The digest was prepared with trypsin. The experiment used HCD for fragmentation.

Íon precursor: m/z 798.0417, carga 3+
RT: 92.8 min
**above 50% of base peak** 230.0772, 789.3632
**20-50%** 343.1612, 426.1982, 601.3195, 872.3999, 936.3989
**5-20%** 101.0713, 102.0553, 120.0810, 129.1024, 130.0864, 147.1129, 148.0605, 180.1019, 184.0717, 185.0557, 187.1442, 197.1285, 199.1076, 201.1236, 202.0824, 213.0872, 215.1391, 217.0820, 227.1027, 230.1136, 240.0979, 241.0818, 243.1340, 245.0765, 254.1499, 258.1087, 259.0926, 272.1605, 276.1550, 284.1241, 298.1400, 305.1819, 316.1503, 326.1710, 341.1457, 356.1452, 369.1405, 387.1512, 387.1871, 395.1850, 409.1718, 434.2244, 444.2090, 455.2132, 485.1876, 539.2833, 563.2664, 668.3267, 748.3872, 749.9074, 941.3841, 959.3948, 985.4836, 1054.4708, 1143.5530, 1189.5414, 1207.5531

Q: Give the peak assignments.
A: 147.1129 -> y1+ +K | 305.1819 -> y3+ +SA | 434.2244 -> y4+ +E | 563.2664 -> y5+ +E | 789.3632 -> y7+ +PE | 395.1850 -> y7++ | 936.3989 -> y8+ +M(+15.99) | 1207.5531 -> y11+ +GTI | 230.0772 -> b2+ +ND | 343.1612 -> b3+ +I | 959.3948 -> b8+ | 129.1024 -> y1-H2O+ | 130.0864 -> y1-NH3+ | 201.1236 -> y2-NH3+ | 872.3999 -> y8-CH4SO+ | 985.4836 -> y9-CH4SO+ | 1143.5530 -> y11-CH4SO+ | 1189.5414 -> y11-H2O+ | 941.3841 -> b8-H2O+ | 1054.4708 -> b9-H2O+ | 202.0824 -> a2+ | 254.1499 -> internal-LGT-H2O | 272.1605 -> internal-LGT | 356.1452 -> internal-PEE | 369.1405 -> internal-EEQ-H2O | 387.1512 -> internal-EEQ | 485.1876 -> internal-PEEE | 101.0713 -> immonium Q | 102.0553 -> immonium E

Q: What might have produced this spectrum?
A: NDIEEQETLLGTIM(+15.99)PEEESAK
Confidence: almost certain, 99%
Runners-up: -

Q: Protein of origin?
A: DNA repair protein RAD50 (RAD50, Q92878), residues 766 to 786.

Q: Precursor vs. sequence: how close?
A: Calculated m/z 798.0406 implies an error of +1.4 ppm.